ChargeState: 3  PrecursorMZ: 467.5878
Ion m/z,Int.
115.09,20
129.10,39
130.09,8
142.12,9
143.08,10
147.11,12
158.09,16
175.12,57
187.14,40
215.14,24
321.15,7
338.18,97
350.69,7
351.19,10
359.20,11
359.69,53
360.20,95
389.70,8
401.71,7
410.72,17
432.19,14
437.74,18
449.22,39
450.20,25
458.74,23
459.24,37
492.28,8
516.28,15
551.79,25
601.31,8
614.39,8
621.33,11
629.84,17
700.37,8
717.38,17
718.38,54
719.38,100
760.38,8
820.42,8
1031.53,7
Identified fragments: y1 = 147.11, y5 = 614.39, y10 = 1031.53, y10^2+ = 516.28, y11^2+ = 551.79, y13^2+ = 629.84, b2 = 143.08, y1-18 = 129.10, y1-17 = 130.09, y13-17^2+ = 621.33, a2 = 115.09
Interpretation: AAGVASGSGEPNKKK
Confidence in the match: 90%
Intensity explained: 17%
Backbone bonds with an ion: 5 of 14
Protein match: Large ribosomal subunit protein uL11 (rplK, B2UQY6)
Species: Akkermansia muciniphila
Order not fixed by the main ion series: G3-V4, S6-E10, P11-K14

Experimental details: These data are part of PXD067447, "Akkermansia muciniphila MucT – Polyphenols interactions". Sample organism: Akkermansia muciniphila ATCC BAA-835. Recorded for this sample: strain: MucT (ATCC BAA-835); material: cells; medium: basal medium; treatment: vehicle control; time: 12 h. For digestion, trypsin was used. Fragmentation by HCD; spectra measured on Orbitrap Exploris 480.